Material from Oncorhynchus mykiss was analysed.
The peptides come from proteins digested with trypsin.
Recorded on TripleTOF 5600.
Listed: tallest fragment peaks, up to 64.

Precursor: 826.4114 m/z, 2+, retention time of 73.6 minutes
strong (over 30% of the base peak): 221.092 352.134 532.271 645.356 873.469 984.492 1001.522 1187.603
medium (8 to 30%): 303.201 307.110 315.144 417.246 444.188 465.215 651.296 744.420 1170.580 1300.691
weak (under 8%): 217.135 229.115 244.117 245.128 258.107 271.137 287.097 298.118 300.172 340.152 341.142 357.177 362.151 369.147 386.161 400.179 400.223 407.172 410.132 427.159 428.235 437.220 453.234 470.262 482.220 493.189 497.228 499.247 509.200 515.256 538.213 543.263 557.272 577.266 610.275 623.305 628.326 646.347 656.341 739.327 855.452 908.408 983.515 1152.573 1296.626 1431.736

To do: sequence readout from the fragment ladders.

Precursor m/z 826.4114, charge 2+, neutral mass 1650.808 Da.

y ladder, read from the C-terminal end, beginning with water plus a proton (19.018):
y ion 303.201: +284.183 = possibly K + R (order not shown)
y ion 417.246: +114.045 = N
y ion 532.271: +115.025 = D
y ion 645.356: +113.085 = L/I
y ion 744.420: +99.064 = V
y ion 873.469: +129.049 = E
y ion 1001.522: +128.053 = Q
y ion 1187.603: +186.081 = W
y ion 1300.691: +113.088 = L/I
y ion 1431.736: +131.045 = M
MH+ exceeds the last y ion by 220.08, corresponding to possibly G + Y (order not shown)

Starting from a proton (1.007), the b series reads from the N-terminus:
b2 221.092: +220.085 = possibly G + Y (order not shown)
b3 352.134: +131.042 = M
b4 465.215: +113.081 = L/I
b5 651.296: +186.081 = W
b7 908.408: +257.112 = possibly A + W, or E + Q (order not shown)

Together the steps give (220.085 Da)MLWQEVLDN(284.183 Da), with each open stretch written as its mass. Read L as L or I.

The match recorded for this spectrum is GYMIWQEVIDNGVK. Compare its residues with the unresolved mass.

GY weighs 220.085, for the gap of 220.085.
GVK weighs 284.185, for the gap of 284.183.
Calculated mass 1650.808 Da; observed 1650.808 Da.

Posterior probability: 0.99
Annotated peaks: b2 (221.09) | internal QE (258.11) | internal DNG (287.10) | internal IW (300.17) | y3 (303.20) | internal WQ (315.14) | b3 (352.13) | internal QEV (357.18) | y4-NH3 (400.22) | y4 (417.25) | y8-H2O++ (428.24) | a4 (437.22) | internal WQE (444.19) | b4 (465.22) | internal QEVI (470.26) | y5 (532.27) | internal IWQE (557.27) | a5 (623.31) | y6-NH3 (628.33) | y6 (645.36) | b5 (651.30) | y7 (744.42) | y8-H2O (855.45) | y8 (873.47) | b7 (908.41) | y9-H2O (983.52) | y9-NH3 (984.49) | y9 (1001.52) | y10-NH3 (1170.58) | y10 (1187.60) | y11 (1300.69) | y12 (1431.74)